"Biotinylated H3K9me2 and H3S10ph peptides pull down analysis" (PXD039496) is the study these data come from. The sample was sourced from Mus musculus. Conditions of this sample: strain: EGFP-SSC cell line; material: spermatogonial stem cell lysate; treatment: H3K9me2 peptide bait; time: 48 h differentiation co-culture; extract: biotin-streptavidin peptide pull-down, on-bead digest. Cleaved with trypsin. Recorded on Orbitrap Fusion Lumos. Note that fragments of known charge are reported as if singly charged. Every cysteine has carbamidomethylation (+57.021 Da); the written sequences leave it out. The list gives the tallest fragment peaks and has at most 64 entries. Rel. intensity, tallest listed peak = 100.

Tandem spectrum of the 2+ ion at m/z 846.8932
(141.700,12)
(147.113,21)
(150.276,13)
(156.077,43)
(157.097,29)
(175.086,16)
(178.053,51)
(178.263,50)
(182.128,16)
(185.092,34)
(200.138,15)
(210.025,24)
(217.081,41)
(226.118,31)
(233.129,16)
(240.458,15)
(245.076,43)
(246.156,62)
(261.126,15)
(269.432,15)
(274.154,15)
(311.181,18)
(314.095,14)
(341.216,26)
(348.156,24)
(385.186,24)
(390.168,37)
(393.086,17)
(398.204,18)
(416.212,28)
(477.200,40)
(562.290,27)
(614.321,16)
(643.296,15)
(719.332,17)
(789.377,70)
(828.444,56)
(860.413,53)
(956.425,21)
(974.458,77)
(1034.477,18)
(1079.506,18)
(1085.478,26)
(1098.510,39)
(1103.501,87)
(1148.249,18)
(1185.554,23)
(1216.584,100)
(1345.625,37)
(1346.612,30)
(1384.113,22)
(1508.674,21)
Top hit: SPYELENAGEELDAR, probability 0.99
Modifications: none; Elemental formula: C71H109N19O29; Error: +4.7 ppm; Share of listed intensity explained: 46%; Bond coverage: 8 of 14; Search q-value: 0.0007; Protein match: Myoneurin (Mynn, Q99MD8); Location: 282-296; Precursor neutral mass: 1691.772 Da
What each peak is: 246.156 is y2, 789.377 is y7, 860.413 is y8, 974.458 is y9, 1103.501 is y10, 1216.584 is y11, 1345.625 is y12, 1508.674 is y13, 185.092 is b2, 348.156 is b3, 477.200 is b4, 719.332 is b6, 1085.478 is y10-H2O, 157.097 is a2, 233.129 is PY-CO internal, 261.126 is PY internal, 390.168 is PYE internal